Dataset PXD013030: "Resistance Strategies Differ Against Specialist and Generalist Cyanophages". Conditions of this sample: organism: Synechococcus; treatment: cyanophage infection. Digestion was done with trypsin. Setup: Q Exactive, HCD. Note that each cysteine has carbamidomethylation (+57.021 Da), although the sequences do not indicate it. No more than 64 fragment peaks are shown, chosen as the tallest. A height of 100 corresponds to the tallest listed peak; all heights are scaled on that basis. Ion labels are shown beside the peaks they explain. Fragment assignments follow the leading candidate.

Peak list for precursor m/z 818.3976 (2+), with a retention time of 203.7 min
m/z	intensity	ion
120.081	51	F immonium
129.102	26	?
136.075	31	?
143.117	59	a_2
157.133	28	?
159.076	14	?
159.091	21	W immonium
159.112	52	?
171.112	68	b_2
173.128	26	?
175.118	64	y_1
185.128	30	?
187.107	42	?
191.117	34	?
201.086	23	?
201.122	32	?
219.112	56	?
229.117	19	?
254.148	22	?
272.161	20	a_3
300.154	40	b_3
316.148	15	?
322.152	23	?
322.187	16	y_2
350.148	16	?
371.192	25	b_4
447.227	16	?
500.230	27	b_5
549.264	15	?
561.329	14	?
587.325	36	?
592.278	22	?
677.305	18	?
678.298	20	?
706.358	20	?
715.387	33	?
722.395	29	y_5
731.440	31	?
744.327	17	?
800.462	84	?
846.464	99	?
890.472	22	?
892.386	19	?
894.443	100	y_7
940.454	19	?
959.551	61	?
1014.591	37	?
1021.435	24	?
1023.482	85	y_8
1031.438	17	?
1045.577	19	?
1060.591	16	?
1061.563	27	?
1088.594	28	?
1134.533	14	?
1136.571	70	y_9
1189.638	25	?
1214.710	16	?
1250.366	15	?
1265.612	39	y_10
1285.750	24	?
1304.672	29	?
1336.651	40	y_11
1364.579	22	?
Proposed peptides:
1) AVEAELEGDTWLFR (90%)
Chemical formula: C74H110N18O24 | Theoretical neutral mass: 1634.7940 Da | Backbone bonds with an ion: 9 of 13 | Residues the ladder does not order: A1-V2, G8-D9, T10-L12